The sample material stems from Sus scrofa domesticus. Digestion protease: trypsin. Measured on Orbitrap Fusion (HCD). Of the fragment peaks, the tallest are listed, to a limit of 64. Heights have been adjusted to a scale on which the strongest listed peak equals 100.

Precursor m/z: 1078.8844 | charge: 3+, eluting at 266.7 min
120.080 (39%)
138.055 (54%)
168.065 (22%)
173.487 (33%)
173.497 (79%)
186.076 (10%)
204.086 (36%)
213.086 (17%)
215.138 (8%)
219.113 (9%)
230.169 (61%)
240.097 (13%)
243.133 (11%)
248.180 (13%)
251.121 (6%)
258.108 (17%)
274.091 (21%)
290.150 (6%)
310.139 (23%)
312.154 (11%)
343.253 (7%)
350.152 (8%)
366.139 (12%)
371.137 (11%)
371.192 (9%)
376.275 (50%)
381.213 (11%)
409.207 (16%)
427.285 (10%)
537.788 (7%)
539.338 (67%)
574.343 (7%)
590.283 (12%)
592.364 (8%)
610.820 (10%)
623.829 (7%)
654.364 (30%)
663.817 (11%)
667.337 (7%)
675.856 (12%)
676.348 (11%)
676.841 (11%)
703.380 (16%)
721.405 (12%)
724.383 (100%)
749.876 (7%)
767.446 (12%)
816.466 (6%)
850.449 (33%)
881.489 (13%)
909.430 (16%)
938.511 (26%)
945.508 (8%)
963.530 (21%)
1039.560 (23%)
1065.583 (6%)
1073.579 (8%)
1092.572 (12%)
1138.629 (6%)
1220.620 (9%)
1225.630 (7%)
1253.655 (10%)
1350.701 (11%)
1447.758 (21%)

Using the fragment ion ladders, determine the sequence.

With a charge of 3+, the precursor at m/z 1078.8844 amounts to 3233.631 Da as a neutral molecule.

In the y series, reading runs from the C-terminus and begins at water plus a proton (19.018):
y1 376.275: +357.257 = K(+229.16)
y2 539.338: +163.063 = Y
y3 654.364: +115.026 = D
y4 767.446: +113.082 = L/I
y5 881.489: +114.043 = N
y6 938.511: +57.022 = G
y7 1039.560: +101.049 = T
y8 1138.629: +99.069 = V
y9 1253.655: +115.026 = D
y10 1350.701: +97.046 = P
y11 1447.758: +97.057 = P
From the last y ion to the intact peptide (MH+): 1786.88 = an open gap

Series: b; read from: N-terminus; start: a proton (1.007):
b(n) 592.364: +591.357 = an open gap
b(n) 721.405: +129.041 = E
b(n) 850.449: +129.044 = E
b(n) 963.530: +113.081 = L/I
b(n) 1092.572: +129.042 = E

From b 1092.572, y 1447.758 and the neutral mass: 695.32 = an open gap

Putting the steps together: <591.357>EELE<695.32>PPDVTGNLDYK(tmt). This is not a full sequence. I and L are not distinguished.

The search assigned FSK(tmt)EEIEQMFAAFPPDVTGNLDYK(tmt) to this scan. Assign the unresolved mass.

Gap 591.357 -> FSK(tmt) (591.358)
Gap 695.32 -> QMFAAF (695.310)
The whole peptide comes to 3233.636 Da, against 3233.631 measured.

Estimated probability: 99%
Ion assignments:
m/z 120.08: Imm-F
m/z 213.09: PD internal
m/z 215.14: EI-28 internal
m/z 219.11: FA internal
m/z 230.17: intact tag
m/z 240.10: EQ-18 internal
m/z 243.13: EI internal
m/z 258.11: EQ internal
m/z 290.15: FAA internal
m/z 310.14: PPD internal
m/z 312.15: PDV internal
m/z 350.15: MFA internal
m/z 371.19: IEQ internal
m/z 376.28: y1
m/z 409.21: PPDV internal
m/z 537.79: b7-18^2
m/z 539.34: y2
m/z 592.36: b3
m/z 610.82: b8^2
m/z 654.36: y3
m/z 667.34: b9-18^2
m/z 675.86: y10^2
m/z 703.38: SK(tmt)EE internal
m/z 721.41: b4
m/z 724.38: y11^2
m/z 749.88: b10^2
m/z 767.45: y4
m/z 850.45: b5
m/z 881.49: y5
m/z 938.51: y6
m/z 963.53: b6
m/z 1039.56: y7
m/z 1092.57: b7
m/z 1138.63: y8
m/z 1253.66: y9
m/z 1350.70: y10
m/z 1447.76: y11